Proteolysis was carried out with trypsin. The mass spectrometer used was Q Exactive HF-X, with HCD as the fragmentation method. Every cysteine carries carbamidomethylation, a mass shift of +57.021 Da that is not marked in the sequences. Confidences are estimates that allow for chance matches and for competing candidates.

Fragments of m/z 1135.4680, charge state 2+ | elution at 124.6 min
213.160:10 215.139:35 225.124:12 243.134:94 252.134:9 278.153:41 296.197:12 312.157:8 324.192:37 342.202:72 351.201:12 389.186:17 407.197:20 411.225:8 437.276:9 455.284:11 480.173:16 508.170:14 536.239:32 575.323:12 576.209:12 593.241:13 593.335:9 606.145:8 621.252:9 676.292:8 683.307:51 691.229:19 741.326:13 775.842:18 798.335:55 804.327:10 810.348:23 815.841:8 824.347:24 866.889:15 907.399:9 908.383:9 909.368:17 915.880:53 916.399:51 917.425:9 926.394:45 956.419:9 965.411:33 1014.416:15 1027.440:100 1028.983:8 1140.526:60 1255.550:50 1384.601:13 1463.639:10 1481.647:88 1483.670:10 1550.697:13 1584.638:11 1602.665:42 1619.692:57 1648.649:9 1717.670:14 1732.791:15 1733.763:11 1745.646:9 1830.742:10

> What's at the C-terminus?
Lysine, symbol K.

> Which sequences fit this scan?
#1 ELVLS(+79.97)S(+79.97)PEDLTQDFEEMK, probability 99%

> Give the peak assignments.
y2 = 278.153, y3 = 407.197, y4 = 536.239, y5 = 683.307, y6 = 798.335, y7 = 926.394, y8 = 1027.440, y9 = 1140.526, y10 = 1255.550, y11 = 1384.601, y12 = 1481.647, y12^2 = 741.326, y13 = 1648.649, b2 = 243.134, b3 = 342.202, b4 = 455.284, y3-H2O = 389.186, y7-H2O = 908.383, y7-NH3 = 909.368, y12-H2O = 1463.639, y13-H3PO4^2 = 775.842, y15-H3PO4 = 1830.742, y15-H3PO4^2 = 915.880, y16-H3PO4^2 = 965.411, b2-H2O = 225.124, b3-H2O = 324.192, b4-H2O = 437.276, b14-NH3 = 1717.670, a2 = 215.139, internal-LV = 213.160

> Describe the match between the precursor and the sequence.
Taking 1135.4648 as the calculated m/z, the error equals +2.8 ppm.

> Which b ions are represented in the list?
b2, b3 and b4.

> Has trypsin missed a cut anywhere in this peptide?
None were missed.